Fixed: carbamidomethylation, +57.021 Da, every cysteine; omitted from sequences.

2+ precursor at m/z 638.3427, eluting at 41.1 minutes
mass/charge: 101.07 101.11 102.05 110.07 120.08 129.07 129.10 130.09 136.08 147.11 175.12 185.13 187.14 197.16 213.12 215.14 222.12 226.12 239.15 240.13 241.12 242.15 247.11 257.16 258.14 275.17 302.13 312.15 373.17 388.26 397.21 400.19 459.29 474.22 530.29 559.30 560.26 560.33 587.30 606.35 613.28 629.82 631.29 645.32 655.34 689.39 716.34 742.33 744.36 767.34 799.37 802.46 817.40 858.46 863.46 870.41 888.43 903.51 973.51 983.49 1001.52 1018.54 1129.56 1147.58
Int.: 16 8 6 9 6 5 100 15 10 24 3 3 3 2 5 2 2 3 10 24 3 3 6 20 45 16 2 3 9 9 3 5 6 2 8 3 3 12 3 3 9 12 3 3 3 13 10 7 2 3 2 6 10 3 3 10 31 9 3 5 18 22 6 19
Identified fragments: y1 at 147.11 | y2 at 275.17 | y3 at 388.26 | y4 at 459.29 | y5 at 560.33 | y6 at 689.39 | y7 at 802.46 | y8 at 903.51 | y9 at 1018.54 | y10 at 1147.58 | b2 at 258.14 | b3 at 373.17 | b4 at 474.22 | b5 at 587.30 | b6 at 716.34 | b7 at 817.40 | b8 at 888.43 | b9 at 1001.52 | b10 at 1129.56 | y1-H2O at 129.10 | y1-NH3 at 130.09 | y2-H2O at 257.16 | b2-H2O at 240.13 | b2-NH3 at 241.12 | b7-H2O at 799.37 | b7-H2O 2+ at 400.19 | b8-H2O at 870.41 | b9-H2O at 983.49 | a1 at 101.11 | a5 at 559.30 | a9 at 973.51 | prec-NH3 2+ at 629.82 | internal-AI at 185.13 | internal-TL-CO at 187.14 | internal-TL at 215.14 | internal-IQ at 242.15 | internal-ETA at 302.13 | imm(Q) at 101.07 | imm(E) at 102.05
Possible peptides:
  KEDTLETAIQK (99%)
Intensity explained: 82%; Bonds covered: 10 of 10; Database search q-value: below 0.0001

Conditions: The biological material was derived from Mytilus edulis. Digestion protease: trypsin. Acquisition was done on Q Exactive.